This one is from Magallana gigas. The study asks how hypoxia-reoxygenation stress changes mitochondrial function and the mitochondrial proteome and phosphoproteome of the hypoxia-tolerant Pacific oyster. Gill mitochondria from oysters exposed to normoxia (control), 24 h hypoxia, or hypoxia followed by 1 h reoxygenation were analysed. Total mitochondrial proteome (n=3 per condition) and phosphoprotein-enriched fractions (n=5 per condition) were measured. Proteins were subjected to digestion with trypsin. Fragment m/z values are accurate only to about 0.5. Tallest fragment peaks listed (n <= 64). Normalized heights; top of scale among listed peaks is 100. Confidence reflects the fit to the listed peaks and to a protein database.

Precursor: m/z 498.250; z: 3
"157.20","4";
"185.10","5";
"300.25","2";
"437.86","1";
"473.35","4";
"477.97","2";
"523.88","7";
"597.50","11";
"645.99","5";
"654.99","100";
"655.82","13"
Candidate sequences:
1) AIDFTAEQENAKR (confidence 90%)
Calculated monoisotopic mass: 1491.7318 Da; Bonds covered: 4 of 12; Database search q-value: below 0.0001; Protein: Uncharacterized protein (CGI_10010434, K1QE43); Position in protein: 142-154; Neutral mass: 1491.728 Da
Peak identities:
185.10 b2
300.25 b3
473.35 y8++
523.88 y9++
597.50 y10++
645.99 y11-H2O++
654.99 y11++